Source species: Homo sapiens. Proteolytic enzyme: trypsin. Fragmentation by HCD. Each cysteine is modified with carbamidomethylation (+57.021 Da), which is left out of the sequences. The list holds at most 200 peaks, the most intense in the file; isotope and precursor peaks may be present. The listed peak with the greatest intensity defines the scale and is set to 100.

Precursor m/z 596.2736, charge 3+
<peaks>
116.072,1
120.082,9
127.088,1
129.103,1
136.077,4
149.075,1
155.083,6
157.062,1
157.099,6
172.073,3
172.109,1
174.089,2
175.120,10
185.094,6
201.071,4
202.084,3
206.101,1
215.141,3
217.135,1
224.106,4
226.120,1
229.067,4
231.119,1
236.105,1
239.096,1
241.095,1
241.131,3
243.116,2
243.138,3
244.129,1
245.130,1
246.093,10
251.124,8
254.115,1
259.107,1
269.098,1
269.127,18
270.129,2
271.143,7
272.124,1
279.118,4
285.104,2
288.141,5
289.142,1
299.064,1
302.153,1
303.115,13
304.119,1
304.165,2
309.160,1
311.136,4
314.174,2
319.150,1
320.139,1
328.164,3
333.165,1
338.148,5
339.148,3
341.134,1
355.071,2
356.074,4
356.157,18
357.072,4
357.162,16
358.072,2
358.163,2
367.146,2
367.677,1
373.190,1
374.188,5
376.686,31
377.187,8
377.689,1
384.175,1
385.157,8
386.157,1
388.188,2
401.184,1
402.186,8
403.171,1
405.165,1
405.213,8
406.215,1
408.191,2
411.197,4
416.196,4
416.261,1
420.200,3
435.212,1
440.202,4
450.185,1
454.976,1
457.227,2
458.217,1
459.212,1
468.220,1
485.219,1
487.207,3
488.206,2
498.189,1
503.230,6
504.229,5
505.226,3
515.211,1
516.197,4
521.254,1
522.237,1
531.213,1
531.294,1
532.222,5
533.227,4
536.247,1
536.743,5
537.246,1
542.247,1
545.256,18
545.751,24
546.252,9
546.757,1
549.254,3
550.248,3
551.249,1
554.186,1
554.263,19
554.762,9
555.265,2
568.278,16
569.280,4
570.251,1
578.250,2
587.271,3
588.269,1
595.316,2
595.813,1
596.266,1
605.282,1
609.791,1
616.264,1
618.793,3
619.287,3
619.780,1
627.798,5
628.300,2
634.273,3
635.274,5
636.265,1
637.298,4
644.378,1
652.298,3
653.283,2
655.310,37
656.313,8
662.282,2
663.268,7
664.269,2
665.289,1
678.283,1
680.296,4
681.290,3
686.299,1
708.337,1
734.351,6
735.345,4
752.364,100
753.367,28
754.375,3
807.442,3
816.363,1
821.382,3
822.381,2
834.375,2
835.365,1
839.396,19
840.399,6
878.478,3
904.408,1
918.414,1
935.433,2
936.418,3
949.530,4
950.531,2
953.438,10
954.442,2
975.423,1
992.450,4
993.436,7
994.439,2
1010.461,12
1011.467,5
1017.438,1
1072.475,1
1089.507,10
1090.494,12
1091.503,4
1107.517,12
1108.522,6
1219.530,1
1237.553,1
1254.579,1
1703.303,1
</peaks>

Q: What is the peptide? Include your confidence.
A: MNGVMFPGNSPSYTER [0.99]

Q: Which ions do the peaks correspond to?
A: y1 (175.120), y2 (304.165), y3 (405.213), y4 (568.278), y5 (655.310), y6 (752.364), y6²⁺ (376.686), y7 (839.396), y7²⁺ (420.200), y8 (953.438), y9 (1010.461), y10 (1107.517), y10²⁺ (554.263), y11 (1254.579), y11²⁺ (627.798), b2 (246.093), b3 (303.115), b4 (402.186), b6 (680.296), b8 (834.375), b12 (1219.530), y3-NH3 (388.188), y5-H2O (637.298), y5-H2O²⁺ (319.150), y6-H2O (734.351), y6-NH3 (735.345), y6-H2O²⁺ (367.677), y7-H2O (821.382), y7-H2O²⁺ (411.197), y8-H2O (935.433), y8-NH3 (936.418), y8-H2O²⁺ (468.220), y9-H2O (992.450), y9-NH3 (993.436), y10-H2O (1089.507), y10-NH3 (1090.494), y10-H2O²⁺ (545.256), y10-NH3²⁺ (545.751), y11-NH3 (1237.553), y11-H2O²⁺ (618.793), y11-NH3²⁺ (619.287), b2-NH3 (229.067), b3-H2O (285.104), b4-H2O (384.175), b4-NH3 (385.157), b5-H2O (515.211), b5-NH3 (516.197), b6-H2O (662.282), b6-NH3 (663.268), b8-H2O (816.363), b10-H2O (1017.438), a4 (374.188), a6 (652.298), internal-PG-CO (127.088), internal-GV-CO (129.103), internal-PG (155.083), internal-GV (157.099), internal-NG (172.073), internal-NS-CO (174.089), internal-SP (185.094), internal-NS (202.084), internal-FP-CO (217.135), internal-VM (231.119), internal-GNS-H2O (241.095), internal-FP (245.130), internal-MF-CO (251.124), internal-SPS-H2O (254.115), internal-GNS (259.107), internal-PGN (269.127), internal-NGV (271.143), internal-SPS (272.124), internal-MF (279.118), internal-GVM (288.141), internal-FPG (302.153), internal-PGNS (356.157), internal-FPGN (416.196), internal-GVMF (435.212), internal-PSYTE (578.250), immonium F (120.082), immonium Y (136.077), internal-PGN isotope (270.129), internal-GVM isotope (289.142), b3 isotope (304.119), y6²⁺ isotope (377.187), y6²⁺ 2nd isotope (377.689), b4-NH3 isotope (386.157), y3 isotope (406.215), y10-NH3²⁺ isotope (546.252), y10-NH3²⁺ 2nd isotope (546.757), y10²⁺ isotope (554.762), y10²⁺ 2nd isotope (555.265), y4 isotope (569.280), y11²⁺ isotope (628.300), y5 isotope (656.313), b6-NH3 isotope (664.269), y6 isotope (753.367), y6 2nd isotope (754.375), y7-H2O isotope (822.381), y7 isotope (840.399), y8 isotope (954.442), y9-NH3 isotope (994.439), y9 isotope (1011.467), y10-NH3 isotope (1091.503), y10 isotope (1108.522)

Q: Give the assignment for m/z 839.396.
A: m/z 839.396 represents y7, namely the last 7 residues (SPSYTER), charge 1+.

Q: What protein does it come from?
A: Serine/threonine-protein phosphatase 4 regulatory subunit 2 (PPP4R2, Q9NY27), residues 150 to 165.